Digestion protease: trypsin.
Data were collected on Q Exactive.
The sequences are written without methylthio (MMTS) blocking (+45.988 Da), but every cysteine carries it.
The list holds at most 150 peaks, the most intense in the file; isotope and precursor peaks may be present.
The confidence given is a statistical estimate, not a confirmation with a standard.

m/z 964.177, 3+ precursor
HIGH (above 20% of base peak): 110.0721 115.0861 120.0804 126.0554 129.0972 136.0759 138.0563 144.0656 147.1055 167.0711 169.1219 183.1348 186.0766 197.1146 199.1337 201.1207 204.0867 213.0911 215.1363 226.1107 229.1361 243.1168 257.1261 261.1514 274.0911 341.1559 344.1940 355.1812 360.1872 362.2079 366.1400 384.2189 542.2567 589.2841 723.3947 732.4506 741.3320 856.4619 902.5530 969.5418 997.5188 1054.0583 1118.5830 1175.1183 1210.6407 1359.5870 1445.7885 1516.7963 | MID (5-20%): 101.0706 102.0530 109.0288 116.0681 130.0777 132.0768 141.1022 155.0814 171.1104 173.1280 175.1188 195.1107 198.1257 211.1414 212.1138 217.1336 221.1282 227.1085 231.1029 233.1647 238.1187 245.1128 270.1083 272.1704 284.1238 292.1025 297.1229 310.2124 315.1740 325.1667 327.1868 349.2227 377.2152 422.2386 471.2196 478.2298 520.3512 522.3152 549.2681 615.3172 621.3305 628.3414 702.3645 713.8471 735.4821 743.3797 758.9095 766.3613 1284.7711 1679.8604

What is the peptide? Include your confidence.
DLNQALEISNLYAPEHLIIQTQNPR
ID confidence: confident, 99%

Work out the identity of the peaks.
- 175.1188: y1
- 272.1704: y2
- 615.3172: y5
- 743.3797: y6
- 856.4619: y7
- 969.5418: y8
- 1445.7885: y12
- 723.3947: y12^2+
- 1516.7963: y13
- 758.9095: y13^2+
- 1679.8604: y14
- 997.5188: y17^2+
- 1054.0583: y18^2+
- 1118.5830: y19^2+
- 1175.1183: y20^2+
- 1210.6407: y21^2+
- 471.2196: b4
- 542.2567: b5
- 766.3613: b7-H2O
- 201.1207: a2
- 478.2298: internal SNLY
- 101.0706: imm Q
- 102.0530: imm E
- 110.0721: imm H
- 136.0759: imm Y

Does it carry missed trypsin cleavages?
None.

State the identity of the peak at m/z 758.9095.
The identity of the m/z 758.9095 peak is y13^2+: the last 13 residues (APEHLIIQTQNPR), charge 2+.

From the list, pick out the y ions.
y1, y2, y5, y6, y7, y8, y12, y13, y14, y17, y18, y19, y20 and y21.

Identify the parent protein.
Histidinol dehydrogenase (hisD, Q9PM77), residues 309 to 333.